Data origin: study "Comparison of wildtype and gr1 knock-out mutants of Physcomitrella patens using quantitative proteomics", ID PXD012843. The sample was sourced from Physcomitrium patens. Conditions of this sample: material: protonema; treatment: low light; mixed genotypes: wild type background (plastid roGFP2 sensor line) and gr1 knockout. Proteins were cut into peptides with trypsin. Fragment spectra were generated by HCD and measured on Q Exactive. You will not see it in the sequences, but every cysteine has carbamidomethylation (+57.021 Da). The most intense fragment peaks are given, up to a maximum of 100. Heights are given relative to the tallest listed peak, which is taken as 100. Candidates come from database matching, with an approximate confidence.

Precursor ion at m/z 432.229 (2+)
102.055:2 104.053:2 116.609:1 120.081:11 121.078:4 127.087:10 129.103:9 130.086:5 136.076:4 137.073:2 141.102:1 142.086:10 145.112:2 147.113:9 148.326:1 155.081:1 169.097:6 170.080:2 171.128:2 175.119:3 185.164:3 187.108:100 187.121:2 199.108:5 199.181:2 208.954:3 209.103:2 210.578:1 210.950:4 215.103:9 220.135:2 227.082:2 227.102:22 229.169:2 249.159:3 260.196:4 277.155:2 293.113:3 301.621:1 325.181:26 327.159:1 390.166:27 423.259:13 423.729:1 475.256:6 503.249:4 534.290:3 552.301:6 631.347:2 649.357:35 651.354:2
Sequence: DVPEYLK
Confidence: 0.99
Next best: n/a
Mods: none | Molecular formula: C40H62N8O13 | Calculated monoisotopic mass: 862.4436 Da | Cleavages seen: 5 of 6 | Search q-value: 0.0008 | Precursor neutral mass: 862.443 Da
What each peak is:
187.108 a2
649.357 y5
390.166 PEY internal
325.181 y5^2
227.102 PE internal
423.259 y3
129.103 y1-18
215.103 b2
147.113 y1
552.301 y4
199.108 PE-28 internal
130.086 y1-17
503.249 PEYL internal
260.196 y2
136.076 imm. Y
534.290 y4-18
249.159 YL-28 internal
293.113 EY internal
277.155 YL internal
631.347 y5-18
102.055 imm. E